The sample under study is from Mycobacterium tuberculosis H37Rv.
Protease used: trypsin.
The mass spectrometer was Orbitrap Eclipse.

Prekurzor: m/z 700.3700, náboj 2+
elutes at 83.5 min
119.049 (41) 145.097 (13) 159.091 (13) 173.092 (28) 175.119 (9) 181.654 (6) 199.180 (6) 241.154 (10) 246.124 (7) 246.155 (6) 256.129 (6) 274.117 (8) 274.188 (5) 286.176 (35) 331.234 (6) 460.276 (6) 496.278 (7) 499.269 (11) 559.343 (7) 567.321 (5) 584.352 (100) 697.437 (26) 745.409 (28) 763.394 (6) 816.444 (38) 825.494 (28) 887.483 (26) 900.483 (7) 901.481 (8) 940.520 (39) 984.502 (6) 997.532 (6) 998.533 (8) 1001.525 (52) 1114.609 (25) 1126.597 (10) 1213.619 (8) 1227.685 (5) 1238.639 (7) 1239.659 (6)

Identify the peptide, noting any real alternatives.
VSSWDQLPAAVAR (prob. 99%)

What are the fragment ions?
immonium W = 159.091, y1+ = 175.119, y2+ = 246.155, b3-H2O+ = 256.129, y6-NH3+ = 567.321, y6+ = 584.352, y7+ = 697.437, y8+ = 825.494, y9+ = 940.520, y10+ = 1126.597, y11+ = 1213.619
Looks chimeric with: TALLNAAGEVELAK/2 at m/z 700.39, with b2+ = 173.092, b3+ = 286.176, y3+ = 331.234, y4+ = 460.276, y5+ = 559.343, y7+ = 745.409, y8+ = 816.444, y9+ = 887.483, y10+ = 1001.525, y11+ = 1114.609, y12+ = 1227.685